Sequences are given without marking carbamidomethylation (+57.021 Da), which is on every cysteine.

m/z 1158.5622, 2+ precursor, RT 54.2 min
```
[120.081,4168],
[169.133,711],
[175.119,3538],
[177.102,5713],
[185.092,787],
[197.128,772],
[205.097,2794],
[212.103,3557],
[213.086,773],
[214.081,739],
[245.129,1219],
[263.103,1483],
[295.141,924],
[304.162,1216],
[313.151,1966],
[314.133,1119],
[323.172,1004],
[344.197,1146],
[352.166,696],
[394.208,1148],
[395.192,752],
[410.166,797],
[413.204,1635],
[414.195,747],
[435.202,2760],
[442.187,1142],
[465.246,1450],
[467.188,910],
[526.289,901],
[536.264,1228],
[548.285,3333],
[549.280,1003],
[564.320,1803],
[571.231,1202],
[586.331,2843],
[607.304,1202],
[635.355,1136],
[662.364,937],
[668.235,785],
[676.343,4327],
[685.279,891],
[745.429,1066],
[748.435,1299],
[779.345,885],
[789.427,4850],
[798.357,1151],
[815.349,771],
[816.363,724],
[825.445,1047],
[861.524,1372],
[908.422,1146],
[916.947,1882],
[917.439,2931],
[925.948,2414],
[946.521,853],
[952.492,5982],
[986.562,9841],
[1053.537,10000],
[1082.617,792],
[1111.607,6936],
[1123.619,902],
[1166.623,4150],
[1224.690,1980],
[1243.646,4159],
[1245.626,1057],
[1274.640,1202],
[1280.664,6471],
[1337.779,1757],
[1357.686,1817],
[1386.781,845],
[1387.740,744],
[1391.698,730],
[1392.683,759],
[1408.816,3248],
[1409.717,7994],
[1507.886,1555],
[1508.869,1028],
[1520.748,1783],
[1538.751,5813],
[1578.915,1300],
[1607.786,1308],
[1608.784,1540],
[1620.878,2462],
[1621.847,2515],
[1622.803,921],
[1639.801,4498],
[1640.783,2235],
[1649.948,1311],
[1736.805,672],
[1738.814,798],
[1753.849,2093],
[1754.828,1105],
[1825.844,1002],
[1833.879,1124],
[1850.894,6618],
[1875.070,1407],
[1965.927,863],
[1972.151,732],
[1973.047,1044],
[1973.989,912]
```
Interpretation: FPVFSMSYNPAENAVLLCTR, probability 90%
Modified residues: only the fixed ones | Chemical formula: C104H158N26O30S2 | Mass error: +0.9 ppm | Intensity explained: 12% | Residues the ladder does not order: F1-P2, P10-E12, N13-V15, L17-T19
Fragment annotation:
* 175.119 = y1 +R
* 549.280 = y4 +LCT
* 662.364 = y5 +L
* 946.521 = y8 +NAV
* 1243.646 = y11 +PAE
* 1357.686 = y12 +N
* 1520.748 = y13 +Y
* 1607.786 = y14 +S
* 1738.814 = y15 +M
* 1825.844 = y16 +S
* 245.129 = b2 +FP
* 344.197 = b3 +V
* 120.081 = F immonium
* 1608.784 = y14+i
Further peaks fit a co-eluting peptide: GFFDPNTEENLTYLQLMER/2 at m/z 1159.04, with b2 205.097, y2 304.162, b3 352.166, y3 435.202, b4 467.188, y4 548.285, y5 676.343, y6 789.427, y7 952.492, y8 1053.537, y9 1166.623, y10 1280.664, y12 1538.751, y13 1639.801, y14 1753.849, y15 1850.894, y16 1965.927

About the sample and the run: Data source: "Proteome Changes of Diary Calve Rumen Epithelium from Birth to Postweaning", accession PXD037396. This one is from Bos taurus. Experimental condition: strain: Holstein; material: rumen epithelium. Protease: trypsin. Data were collected with HCD fragmentation on Q Exactive HF.